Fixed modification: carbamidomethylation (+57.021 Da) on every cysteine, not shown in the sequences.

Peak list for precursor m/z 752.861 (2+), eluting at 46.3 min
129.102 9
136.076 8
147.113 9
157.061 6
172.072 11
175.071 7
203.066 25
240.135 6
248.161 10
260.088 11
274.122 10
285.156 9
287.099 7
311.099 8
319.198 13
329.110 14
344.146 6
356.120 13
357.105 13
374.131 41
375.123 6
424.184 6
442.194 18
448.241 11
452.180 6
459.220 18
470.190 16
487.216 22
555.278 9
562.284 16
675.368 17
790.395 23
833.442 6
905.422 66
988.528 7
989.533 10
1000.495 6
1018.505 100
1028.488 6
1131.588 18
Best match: SDGNILDDLNEATK
Estimated confidence: 0.99
Other contenders: none found
Formula: C61H101N17O27
Theoretical neutral mass: 1503.7053 Da
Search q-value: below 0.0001
Protein: Protein COLD-REGULATED 15B, chloroplastic (COR15B, Q9SIN5)
Observed mass: 1503.707 Da
Order not fixed by the main ion series: S1-D2
Peak assignments: {"1018.505": "y(9)", "905.422": "y(8)", "374.131": "b(4)", "203.066": "b(2)", "790.395": "y(7)", "487.216": "b(5)", "459.220": "a(5)", "1131.588": "y(10)", "675.368": "y(6)", "470.190": "b(5)-NH3", "562.284": "y(5)", "356.120": "b(4)-H2O", "357.105": "b(4)-NH3", "319.198": "y(3)", "448.241": "y(4)", "260.088": "b(3)", "172.072": "internal GN", "248.161": "y(2)", "147.113": "y(1)", "285.156": "internal GNI", "129.102": "y(1)-H2O", "287.099": "internal DGN", "175.071": "a(2)", "1000.495": "y(9)-H2O", "344.146": "internal LDD"}

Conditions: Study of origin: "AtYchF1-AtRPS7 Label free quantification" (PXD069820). The sample derives from Arabidopsis thaliana. Conditions of this sample: material: whole seedlings; time: 11 days old. The protease here was trypsin. MS/MS on Orbitrap Fusion Lumos, fragmentation by HCD.